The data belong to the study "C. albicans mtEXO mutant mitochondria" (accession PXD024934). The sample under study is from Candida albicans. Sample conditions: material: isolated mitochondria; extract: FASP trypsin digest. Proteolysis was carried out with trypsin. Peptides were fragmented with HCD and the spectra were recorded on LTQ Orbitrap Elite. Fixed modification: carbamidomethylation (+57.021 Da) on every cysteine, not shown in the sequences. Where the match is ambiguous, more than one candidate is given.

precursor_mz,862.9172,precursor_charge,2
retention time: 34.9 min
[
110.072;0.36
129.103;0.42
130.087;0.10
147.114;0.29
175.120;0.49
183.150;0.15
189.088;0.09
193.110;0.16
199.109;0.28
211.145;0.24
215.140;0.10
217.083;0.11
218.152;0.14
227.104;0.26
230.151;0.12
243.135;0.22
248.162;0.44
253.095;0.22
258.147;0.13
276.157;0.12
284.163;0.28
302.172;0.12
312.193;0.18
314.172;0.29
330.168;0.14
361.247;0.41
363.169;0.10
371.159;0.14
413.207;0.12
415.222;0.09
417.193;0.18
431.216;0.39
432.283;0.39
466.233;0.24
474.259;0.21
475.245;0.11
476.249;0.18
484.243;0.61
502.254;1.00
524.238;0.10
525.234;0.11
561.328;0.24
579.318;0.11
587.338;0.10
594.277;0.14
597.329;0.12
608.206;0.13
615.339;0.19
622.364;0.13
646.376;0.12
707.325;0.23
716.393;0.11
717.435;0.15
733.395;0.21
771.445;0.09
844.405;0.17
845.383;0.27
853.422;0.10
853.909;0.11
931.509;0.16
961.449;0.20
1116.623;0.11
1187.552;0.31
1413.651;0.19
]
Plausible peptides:
  LPTPEPEPEKESDEK, high
PTMs: none; Error: +2.7 ppm; Share of listed intensity explained: 21%; Bond coverage: 6 of 14; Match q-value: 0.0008; Protein's organism: Candida albicans; Observed mass: 1723.820 Da; Order not shown by the fragments: L1-P2, P4-E5, P6-E7, P8-D13
Interpreted peaks: y1-H2O 129.103, y1-NH3 130.087, y1 147.114, a2 183.150, b2 211.145, y2-H2O 258.147, y2 276.157, b3 312.193, y10^2+ 594.277, y12^2+ 707.325, prec-H2O^2+ 853.909, y8 961.449, y10 1187.552, y12 1413.651